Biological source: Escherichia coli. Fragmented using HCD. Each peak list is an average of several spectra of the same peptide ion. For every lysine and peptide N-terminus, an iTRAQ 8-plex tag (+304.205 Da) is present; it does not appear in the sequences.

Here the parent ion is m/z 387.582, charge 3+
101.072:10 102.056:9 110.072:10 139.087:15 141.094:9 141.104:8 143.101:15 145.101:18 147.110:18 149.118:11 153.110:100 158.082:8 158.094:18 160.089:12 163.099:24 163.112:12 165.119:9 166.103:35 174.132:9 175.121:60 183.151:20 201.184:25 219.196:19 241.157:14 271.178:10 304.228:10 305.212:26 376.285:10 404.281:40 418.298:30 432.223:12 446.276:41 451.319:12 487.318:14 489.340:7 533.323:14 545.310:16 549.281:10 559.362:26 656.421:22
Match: VTPLGTLR (very strong, 99%)
Mods: only the fixed ones; Chemical formula: C45[13C]7H93N14[15N]O14; Monoisotopic mass: 1159.7232 Da; Backbone bonds with an ion: 5 of 7; Order taken from the database: G5-L7
Assigned peaks:
158.094  y1-NH3
175.121  y1
271.178  y2-NH3
305.212  intact tag
376.285  a1
404.281  b1
446.276  y4
487.318  b2-H2O
559.362  y5
656.421  y6